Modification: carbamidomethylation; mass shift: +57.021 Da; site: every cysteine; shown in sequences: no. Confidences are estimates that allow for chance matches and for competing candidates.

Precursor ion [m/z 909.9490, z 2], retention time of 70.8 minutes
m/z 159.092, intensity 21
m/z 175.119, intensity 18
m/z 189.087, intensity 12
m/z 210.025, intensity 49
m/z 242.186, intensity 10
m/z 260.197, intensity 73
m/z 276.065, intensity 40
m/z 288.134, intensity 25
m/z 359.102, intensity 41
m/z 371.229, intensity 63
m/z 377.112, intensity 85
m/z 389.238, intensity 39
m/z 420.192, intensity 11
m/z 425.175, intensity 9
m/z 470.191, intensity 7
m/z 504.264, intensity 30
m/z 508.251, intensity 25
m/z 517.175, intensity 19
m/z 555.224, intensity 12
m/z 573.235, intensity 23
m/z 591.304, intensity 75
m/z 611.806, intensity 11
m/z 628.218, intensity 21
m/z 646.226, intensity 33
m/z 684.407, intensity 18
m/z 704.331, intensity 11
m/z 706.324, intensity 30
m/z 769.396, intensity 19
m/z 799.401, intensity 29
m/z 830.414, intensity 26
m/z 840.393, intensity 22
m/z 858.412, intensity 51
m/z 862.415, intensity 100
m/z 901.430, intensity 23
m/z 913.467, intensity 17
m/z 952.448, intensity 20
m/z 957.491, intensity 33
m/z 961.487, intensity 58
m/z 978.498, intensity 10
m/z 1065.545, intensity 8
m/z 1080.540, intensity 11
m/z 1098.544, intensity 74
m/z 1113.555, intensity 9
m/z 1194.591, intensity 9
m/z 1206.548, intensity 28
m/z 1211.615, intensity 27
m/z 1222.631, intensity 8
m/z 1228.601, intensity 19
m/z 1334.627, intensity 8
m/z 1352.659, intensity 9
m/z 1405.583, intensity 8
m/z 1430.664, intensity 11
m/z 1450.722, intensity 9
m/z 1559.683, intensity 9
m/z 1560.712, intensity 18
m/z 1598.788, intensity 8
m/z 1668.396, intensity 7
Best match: TSTGNFLHVGVDSN[+0.9840]ELK
Match probability: 99%
Formula: C78H123N21O29 | Monoisotopic mass: 1817.8796 Da | Matched intensity: 55%
Assignments: y2 +LK 260.197, y3 +E 389.238, y4 +N[+0.9840] 504.264, y5 +S 591.304, y6 +D 706.324, y8 +GV 862.415, y9 +V 961.487, y10 +H 1098.544, y11 +L 1211.615, b2 +TS 189.087, b8 858.412, b9 +V 957.491, b11 +GV 1113.555, b12 +D 1228.601, b14 +SN[+0.9840] 1430.664, b15 +E 1559.683, y2-H2O 242.186, y3-H2O 371.229, y10-H2O 1080.540, y11-NH3 1194.591, b7-NH3 704.331, b8-H2O 840.393, a8 830.414, prec-NH3^2 901.430

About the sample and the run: The biological material was derived from Salmo salar. Sample conditions: material: blood plasma. The peptides come from proteins digested with trypsin. Mass spectrometer: Q Exactive.